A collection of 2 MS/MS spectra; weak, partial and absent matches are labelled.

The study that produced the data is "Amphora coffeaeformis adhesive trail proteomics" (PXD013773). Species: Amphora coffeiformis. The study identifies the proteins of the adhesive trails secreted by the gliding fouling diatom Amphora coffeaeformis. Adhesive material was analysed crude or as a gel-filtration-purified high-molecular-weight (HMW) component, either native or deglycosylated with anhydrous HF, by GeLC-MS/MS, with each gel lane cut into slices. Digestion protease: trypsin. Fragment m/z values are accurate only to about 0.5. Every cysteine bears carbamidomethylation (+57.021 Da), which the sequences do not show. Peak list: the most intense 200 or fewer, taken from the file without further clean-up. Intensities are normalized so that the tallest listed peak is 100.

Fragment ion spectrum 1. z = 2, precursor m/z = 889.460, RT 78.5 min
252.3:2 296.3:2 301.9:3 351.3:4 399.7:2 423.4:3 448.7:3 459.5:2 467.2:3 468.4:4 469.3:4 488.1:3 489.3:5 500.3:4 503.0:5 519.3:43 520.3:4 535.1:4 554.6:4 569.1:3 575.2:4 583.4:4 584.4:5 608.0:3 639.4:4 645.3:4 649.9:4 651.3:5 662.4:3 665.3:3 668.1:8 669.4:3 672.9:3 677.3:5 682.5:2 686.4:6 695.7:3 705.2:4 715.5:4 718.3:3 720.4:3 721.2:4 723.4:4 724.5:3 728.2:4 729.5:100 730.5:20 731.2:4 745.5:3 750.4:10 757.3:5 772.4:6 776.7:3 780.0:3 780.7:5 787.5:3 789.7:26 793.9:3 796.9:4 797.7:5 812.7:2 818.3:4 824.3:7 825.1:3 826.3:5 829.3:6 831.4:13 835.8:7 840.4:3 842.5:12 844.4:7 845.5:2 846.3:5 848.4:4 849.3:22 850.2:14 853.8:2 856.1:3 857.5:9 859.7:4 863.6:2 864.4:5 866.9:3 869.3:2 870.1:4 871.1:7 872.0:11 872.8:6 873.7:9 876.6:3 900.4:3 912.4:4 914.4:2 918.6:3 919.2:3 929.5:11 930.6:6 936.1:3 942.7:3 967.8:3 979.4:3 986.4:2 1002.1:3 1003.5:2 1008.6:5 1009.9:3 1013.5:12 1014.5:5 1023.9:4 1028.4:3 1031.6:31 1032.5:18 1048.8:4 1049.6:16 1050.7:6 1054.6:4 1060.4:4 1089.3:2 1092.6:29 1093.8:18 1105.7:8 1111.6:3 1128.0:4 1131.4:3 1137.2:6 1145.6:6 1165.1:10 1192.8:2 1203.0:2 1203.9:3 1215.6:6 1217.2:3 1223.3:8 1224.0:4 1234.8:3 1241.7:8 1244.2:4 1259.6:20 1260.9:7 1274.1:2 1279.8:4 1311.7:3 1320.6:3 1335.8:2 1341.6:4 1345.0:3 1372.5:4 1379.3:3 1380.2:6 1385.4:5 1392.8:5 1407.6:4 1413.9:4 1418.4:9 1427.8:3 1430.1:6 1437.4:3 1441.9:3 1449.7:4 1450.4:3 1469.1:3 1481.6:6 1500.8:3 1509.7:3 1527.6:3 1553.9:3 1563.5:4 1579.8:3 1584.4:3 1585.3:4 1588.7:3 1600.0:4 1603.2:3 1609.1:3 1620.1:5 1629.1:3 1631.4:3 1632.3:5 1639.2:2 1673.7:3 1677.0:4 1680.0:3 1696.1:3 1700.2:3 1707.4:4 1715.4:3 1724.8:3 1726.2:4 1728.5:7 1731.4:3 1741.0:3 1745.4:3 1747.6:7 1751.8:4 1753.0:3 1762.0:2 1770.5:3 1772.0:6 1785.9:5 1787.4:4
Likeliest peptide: TVQGGGSVYSIPLPAGM(ox)K (confidence 0.98)
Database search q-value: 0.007
Observed mass: 1776.905 Da
Peaks accounted for: 729.5 [y(7)]; 519.3 [y(5)]; 1031.6 [b(11)-H2O]; 1092.6 [y(10)]; 789.7 [y(16)(2+)]; 849.3 [b(9)]; 730.5 [y(7)+i]; 1259.6 [b(13)]; 1049.6 [b(11)]; 850.2 [b(9)+i]; 831.4 [b(9)-H2O]; 842.5 [y(8)]; 929.5 [y(9)]; 1241.7 [b(13)-H2O]; 930.6 [y(9)+i]; 686.4 [b(8)]; 1050.7 [b(11)+i]; 1392.8 [y(14)]; 500.3 [b(6)]; 520.3 [y(5)+i]; 1449.7 [y(15)]; 1427.8 [b(15)]; 669.4 [b(8)-NH3]

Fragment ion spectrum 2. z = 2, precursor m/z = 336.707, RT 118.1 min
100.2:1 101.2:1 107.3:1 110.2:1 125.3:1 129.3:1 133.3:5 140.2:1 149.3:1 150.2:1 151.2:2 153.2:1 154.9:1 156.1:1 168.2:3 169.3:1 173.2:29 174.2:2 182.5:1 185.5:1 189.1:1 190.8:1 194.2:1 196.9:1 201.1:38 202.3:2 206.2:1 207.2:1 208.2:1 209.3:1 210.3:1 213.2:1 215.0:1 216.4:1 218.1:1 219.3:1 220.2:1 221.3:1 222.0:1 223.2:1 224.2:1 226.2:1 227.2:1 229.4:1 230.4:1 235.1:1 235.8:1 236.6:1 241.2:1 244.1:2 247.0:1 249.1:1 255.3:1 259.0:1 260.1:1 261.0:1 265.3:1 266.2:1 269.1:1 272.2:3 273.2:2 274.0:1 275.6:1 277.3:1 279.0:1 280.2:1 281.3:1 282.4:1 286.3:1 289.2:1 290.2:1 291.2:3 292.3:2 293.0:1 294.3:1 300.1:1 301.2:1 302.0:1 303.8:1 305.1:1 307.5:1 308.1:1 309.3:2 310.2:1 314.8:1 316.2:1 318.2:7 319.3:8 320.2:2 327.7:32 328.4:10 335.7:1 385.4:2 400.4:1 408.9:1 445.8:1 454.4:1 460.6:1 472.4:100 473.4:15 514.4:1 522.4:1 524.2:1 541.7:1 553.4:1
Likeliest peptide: no reliable match
Observed mass: 671.399 Da